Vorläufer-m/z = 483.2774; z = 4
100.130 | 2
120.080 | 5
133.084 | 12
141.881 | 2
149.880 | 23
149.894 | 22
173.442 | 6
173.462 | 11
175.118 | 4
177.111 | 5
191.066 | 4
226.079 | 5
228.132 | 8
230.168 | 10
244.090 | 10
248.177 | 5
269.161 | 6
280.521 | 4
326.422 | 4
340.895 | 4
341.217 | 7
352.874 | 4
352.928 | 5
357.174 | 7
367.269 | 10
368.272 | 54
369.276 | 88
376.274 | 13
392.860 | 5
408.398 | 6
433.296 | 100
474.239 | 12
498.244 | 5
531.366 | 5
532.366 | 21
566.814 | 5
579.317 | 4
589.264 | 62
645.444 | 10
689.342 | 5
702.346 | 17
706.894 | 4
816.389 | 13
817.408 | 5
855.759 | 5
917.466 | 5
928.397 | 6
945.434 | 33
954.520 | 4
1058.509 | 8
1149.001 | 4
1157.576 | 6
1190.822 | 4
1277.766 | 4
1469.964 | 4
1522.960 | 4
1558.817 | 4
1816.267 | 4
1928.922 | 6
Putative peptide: (+229.16)-EDDLNEIVQLVGK(+229.16) (confidence 99%)
Modified residues: a TMT 6/10/11-plex tag on the N-terminus and a TMT 6/10/11-plex tag on K13 | Theoretical neutral mass: 1929.0825 Da | Cleavages seen: 11 of 12 | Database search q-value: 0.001 | Neutral mass: 1929.080 Da
Fragment assignments:
100.130 | 2 [n/a]
120.080 | 5 [n/a]
133.084 | 12 [n/a]
141.881 | 2 [n/a]
149.880 | 23 [n/a]
149.894 | 22 [n/a]
173.442 | 6 [n/a]
173.462 | 11 [n/a]
175.118 | 4 [n/a]
177.111 | 5 [n/a]
191.066 | 4 [n/a]
226.079 | 5 [int. NE-H2O]
228.132 | 8 [int. LN]
230.168 | 10 [whole tag]
244.090 | 10 [int. NE]
248.177 | 5 [n/a]
269.161 | 6 [n/a]
280.521 | 4 [n/a]
326.422 | 4 [n/a]
340.895 | 4 [n/a]
341.217 | 7 [int. IVQ]
352.874 | 4 [n/a]
352.928 | 5 [n/a]
357.174 | 7 [int. LNE]
367.269 | 10 [n/a]
368.272 | 54 [n/a]
369.276 | 88 [n/a]
376.274 | 13 [y1]
392.860 | 5 [n/a]
408.398 | 6 [n/a]
433.296 | 100 [y2]
474.239 | 12 [b2]
498.244 | 5 [n/a]
531.366 | 5 [n/a]
532.366 | 21 [y3]
566.814 | 5 [n/a]
579.317 | 4 [n/a]
589.264 | 62 [b3]
645.444 | 10 [y4]
689.342 | 5 [n/a]
702.346 | 17 [b4]
706.894 | 4 [n/a]
816.389 | 13 [b5]
817.408 | 5 [n/a]
855.759 | 5 [n/a]
917.466 | 5 [n/a]
928.397 | 6 [b6-NH3]
945.434 | 33 [b6]
954.520 | 4 [n/a]
1058.509 | 8 [b7]
1149.001 | 4 [n/a]
1157.576 | 6 [b8]
1190.822 | 4 [n/a]
1277.766 | 4 [n/a]
1469.964 | 4 [n/a]
1522.960 | 4 [n/a]
1558.817 | 4 [n/a]
1816.267 | 4 [n/a]
1928.922 | 6 [n/a]

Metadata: The origin of the sample is Arabidopsis thaliana. Conditions of this sample: material: seedling. Digested with trypsin. Measured on Q Exactive (HCD).